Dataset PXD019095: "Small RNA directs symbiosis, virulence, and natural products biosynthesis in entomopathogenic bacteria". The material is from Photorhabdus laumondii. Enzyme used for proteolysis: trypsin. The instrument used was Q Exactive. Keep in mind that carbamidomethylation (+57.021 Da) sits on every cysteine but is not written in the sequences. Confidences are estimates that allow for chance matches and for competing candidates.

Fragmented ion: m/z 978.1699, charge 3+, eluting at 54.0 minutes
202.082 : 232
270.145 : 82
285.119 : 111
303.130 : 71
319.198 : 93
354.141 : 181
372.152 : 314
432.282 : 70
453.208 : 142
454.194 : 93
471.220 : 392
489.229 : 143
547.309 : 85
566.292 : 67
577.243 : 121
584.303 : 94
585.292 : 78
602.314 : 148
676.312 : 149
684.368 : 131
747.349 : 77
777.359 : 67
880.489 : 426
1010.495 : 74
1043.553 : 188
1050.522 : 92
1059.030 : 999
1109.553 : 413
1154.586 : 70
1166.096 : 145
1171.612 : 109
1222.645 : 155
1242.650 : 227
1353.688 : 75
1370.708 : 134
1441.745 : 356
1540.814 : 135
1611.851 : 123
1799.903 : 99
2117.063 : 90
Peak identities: {"319.198": "y3", "432.282": "y4", "547.309": "y5", "684.368": "y6", "880.489": "y8", "1043.553": "y9", "1171.612": "y10", "1242.650": "y11", "1370.708": "y12", "1441.745": "y13", "1540.814": "y14", "1611.851": "y15", "1799.903": "y17", "1010.495": "y19^2+", "2117.063": "y20", "1059.030": "y20^2+", "1109.553": "y21^2+", "1166.096": "y22^2+", "1222.645": "y23^2+", "202.082": "b2", "303.130": "b3", "489.229": "b5", "602.314": "b6", "1154.586": "y10-17", "1353.688": "y12-17", "1050.522": "y20-17^2+", "285.119": "b3-18", "372.152": "b4-18", "471.220": "b5-18", "584.303": "b6-18", "585.292": "b6-17", "577.243": "int. PGYGMA"}
Shortlist:
* NSTSVIITPGYGMAVAQAQYPVHDITAK	99%
PTMs: none
Theoretical neutral mass: 2931.4800 Da
Mass error: +2.7 ppm
Matched intensity: 87%
From protein: NAD(P) transhydrogenase subunit beta (pntB, A0A6L9JL88)
Position in protein: 305-332
Order taken from the database: N1-S2, S4-V5, G10-Y11, G12-M13, P21-V22, T26-K28